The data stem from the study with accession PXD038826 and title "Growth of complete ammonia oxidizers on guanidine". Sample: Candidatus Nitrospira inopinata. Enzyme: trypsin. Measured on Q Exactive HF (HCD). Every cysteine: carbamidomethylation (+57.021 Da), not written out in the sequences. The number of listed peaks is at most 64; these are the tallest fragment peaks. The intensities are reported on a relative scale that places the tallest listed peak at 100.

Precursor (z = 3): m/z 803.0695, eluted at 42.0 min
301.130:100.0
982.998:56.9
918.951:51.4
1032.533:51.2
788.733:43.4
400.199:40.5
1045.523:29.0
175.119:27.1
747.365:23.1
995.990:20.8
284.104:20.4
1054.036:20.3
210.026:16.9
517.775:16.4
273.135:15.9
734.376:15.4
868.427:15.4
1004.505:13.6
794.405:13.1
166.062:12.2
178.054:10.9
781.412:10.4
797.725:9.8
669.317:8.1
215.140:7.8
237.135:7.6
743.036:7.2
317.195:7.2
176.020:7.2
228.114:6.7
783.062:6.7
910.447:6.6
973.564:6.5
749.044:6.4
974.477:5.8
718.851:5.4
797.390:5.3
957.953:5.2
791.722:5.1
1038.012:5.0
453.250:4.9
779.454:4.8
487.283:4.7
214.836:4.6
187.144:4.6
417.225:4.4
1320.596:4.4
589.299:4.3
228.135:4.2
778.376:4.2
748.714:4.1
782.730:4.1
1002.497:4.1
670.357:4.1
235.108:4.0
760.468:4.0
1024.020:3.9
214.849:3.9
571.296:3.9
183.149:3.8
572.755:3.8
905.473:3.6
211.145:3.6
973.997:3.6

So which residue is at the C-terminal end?
R, arginine.

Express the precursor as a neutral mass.
Take the m/z, subtract 1.00728, multiply what remains by 3, and you get 2406.187 Da.

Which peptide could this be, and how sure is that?
YHVK[Carbamyl]TELGVGMDEVGRFEAAR - probable

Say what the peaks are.
y1 at 175.119, int. HV at 237.135, a2 at 273.135, b2 at 301.130, y3 at 317.195, b3 at 400.199, y8++ at 453.250, y9++ at 517.775, b4 at 571.296, y12++ at 669.317, y13++ at 718.851, y14++ at 747.365, y20+++ at 748.714, y20+++ iso1 at 749.044, parent-NH3+++ at 797.390, parent-NH3+++ iso1 at 797.725, y16++ at 868.427, y17-NH3++ at 910.447, y17++ at 918.951, y18-NH3++ at 995.990, y18++ at 1004.505, y19-NH3++ at 1045.523, y19++ at 1054.036, y12-NH3 at 1320.596